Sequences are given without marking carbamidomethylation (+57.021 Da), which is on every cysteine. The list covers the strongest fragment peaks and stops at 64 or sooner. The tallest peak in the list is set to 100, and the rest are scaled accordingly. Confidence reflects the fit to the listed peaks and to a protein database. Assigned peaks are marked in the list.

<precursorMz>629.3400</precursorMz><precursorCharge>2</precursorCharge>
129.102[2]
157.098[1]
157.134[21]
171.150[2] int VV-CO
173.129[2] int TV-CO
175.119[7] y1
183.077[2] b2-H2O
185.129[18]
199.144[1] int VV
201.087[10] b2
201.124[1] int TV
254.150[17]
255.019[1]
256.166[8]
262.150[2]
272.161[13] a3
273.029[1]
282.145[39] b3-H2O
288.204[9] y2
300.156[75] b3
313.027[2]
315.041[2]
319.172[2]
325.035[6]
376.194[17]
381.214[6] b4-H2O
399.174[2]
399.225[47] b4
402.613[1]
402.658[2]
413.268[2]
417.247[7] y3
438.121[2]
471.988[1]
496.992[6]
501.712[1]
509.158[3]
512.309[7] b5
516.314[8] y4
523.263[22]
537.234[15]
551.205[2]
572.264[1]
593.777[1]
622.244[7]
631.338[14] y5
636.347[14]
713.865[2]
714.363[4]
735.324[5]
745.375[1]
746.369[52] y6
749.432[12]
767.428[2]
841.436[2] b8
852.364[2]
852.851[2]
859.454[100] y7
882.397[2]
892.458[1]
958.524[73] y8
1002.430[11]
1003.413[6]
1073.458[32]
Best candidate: [Acetyl]-GTVVLDDVELR, probability 99%
Modifications: acetylation on the N-terminus
Chemical formula: C54H92N14O20
Mass error: +3.3 ppm
Bond coverage: 9 of 10
Order taken from the database: G1-T2

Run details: The specimen is from Homo sapiens. Tandem mass spectra were obtained by HCD.